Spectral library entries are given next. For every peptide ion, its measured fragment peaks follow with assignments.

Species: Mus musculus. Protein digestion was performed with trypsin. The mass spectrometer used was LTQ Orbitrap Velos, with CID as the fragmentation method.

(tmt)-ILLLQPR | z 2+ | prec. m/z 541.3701
    230.155: 44
    255.197: 31
    272.169: 13 (y2)
    315.268: 20 (a1)
    342.103: 5
    343.261: 44 (b1)
    366.138: 5
    400.285: 9
    428.395: 7
    441.292: 6
    442.323: 15
    456.344: 38 (b2)
    457.213: 5
    458.282: 7
    459.357: 5
    503.947: 6
    513.310: 29 (y4)
    520.420: 8
    523.300: 9
    524.225: 8
    532.320: 13
    532.953: 12
    569.392: 59
    578.055: 5
    626.404: 39 (y5)
    640.500: 20
    653.855: 5
    682.507: 50 (b4)
    699.528: 15
    739.479: 89 (y6)
    740.459: 7
    782.543: 10
    810.592: 100 (b5)
    811.562: 7
    852.579: 28
    923.569: 26
    924.592: 45
    925.567: 34
    926.565: 35
    927.566: 43
ID confidence: fairly high, 90%